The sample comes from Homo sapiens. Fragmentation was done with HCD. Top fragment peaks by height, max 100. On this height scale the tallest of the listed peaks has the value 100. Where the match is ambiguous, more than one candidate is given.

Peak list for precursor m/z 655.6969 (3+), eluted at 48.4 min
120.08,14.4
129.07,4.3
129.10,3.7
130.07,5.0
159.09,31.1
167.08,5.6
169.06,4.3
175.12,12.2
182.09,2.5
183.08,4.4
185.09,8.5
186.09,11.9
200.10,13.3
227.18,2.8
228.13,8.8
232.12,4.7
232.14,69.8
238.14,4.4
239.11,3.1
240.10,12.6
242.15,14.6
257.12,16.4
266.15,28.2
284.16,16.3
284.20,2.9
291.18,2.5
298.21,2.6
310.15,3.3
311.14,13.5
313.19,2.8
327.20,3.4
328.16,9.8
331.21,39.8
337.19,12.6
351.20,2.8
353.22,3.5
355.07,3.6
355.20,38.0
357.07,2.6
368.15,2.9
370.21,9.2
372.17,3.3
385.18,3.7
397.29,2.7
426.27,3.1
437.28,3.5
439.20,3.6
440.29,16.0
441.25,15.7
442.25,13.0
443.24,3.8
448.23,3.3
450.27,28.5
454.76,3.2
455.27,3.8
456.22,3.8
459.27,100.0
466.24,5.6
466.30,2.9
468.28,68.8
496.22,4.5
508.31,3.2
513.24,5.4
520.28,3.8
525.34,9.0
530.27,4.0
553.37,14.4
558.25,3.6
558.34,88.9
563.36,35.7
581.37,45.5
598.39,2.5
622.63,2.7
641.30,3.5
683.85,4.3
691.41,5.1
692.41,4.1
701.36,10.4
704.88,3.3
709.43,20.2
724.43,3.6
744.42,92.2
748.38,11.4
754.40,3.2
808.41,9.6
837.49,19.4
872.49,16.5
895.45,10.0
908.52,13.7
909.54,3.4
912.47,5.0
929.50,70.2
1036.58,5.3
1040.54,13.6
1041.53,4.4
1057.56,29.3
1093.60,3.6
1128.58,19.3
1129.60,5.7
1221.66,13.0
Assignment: PSVALLQQAQGQWVQVGR
Estimated confidence: very strong, 99%
Matched intensity: 81%
Organism: Homo sapiens
Precursor neutral mass: 1964.069 Da
Residues whose order the peaks leave open: P1-S2
Identified fragments: 459.27 y4, 744.42 y6, 558.34 y5, 929.50 y8, 232.14 y2, 468.28 b5, 581.37 b6, 331.21 y3, 355.20 b4, 563.36 b6-18, 159.09 imm(W), 1057.56 y9, 450.27 b5-18, 266.15 b3-18, 709.43 b7, 837.49 b8, 1128.58 y10, 872.49 y7, 257.12 internal-QQ, 284.16 b3, 440.29 a5, 242.15 internal-LQ, 553.37 a6, 908.52 b9, 1040.54 y9-17, 200.10 internal-QA, 1221.66 b12, 442.25 y4-17, 337.19 b4-18, 175.12 y1, 186.09 internal-QG, 328.16 internal-QQA, 370.21 internal-LQQ, 228.13 internal-VQ, 185.09 b2, 167.08 b2-18, 1036.58 b10, 691.41 b7-18, 912.47 y8-17, 456.22 internal-QQAQ, 385.18 internal-QAQG, 1093.60 b11, 327.20 a4, 372.17 internal-GQW, 426.27 internal-ALLQ, 284.20 internal-VAL, 227.18 internal-LL, 298.21 internal-ALL